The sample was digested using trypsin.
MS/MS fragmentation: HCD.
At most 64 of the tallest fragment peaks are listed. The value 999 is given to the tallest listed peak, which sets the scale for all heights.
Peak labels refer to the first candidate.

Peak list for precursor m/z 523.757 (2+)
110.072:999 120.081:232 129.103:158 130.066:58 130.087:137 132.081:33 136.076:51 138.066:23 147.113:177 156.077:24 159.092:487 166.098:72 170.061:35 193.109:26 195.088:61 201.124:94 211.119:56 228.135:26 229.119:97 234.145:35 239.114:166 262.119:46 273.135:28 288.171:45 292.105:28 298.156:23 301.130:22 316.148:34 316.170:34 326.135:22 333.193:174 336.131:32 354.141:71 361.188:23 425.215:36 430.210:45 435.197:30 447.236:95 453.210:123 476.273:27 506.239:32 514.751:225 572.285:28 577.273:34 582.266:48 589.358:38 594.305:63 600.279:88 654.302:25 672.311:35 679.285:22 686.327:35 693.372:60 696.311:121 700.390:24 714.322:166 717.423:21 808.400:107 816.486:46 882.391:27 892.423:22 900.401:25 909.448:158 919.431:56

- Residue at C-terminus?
  Lysine [K].

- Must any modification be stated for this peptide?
  No modification to report.

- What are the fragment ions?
  y1+ +K 147.113
y2+ +W 333.193
y3+ +N 447.236
y4+ +F 594.305
y5+ +V 693.372
y6+ +D 808.400
y7+ +T 909.448
b2+ +HT 239.114
b3+ +D 354.141
b4+ +V 453.210
b5+ +F 600.279
b6+ +N 714.322
b7+ +W 900.401
y1-H2O+ 129.103
y1-NH3+ 130.087
y2-NH3+ 316.170
y3-NH3+ 430.210
y4-NH3+ 577.273
y7-NH3+ 892.423
b3-H2O+ 336.131
b4-H2O+ 435.197
b5-H2O+ 582.266
b6-H2O+ 696.311
b7-H2O+ 882.391
a2+ 211.119
a4+ 425.215
a5+ 572.285
a6+ 686.327
parent-H2O++ 514.751
int. FN 262.119
int. NW-CO 273.135
int. NW 301.130
int. VFN 361.188
Imm-H 110.072
Imm-F 120.081
Imm-W 159.092

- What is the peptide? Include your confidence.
  HTDVFNWK, probability 99%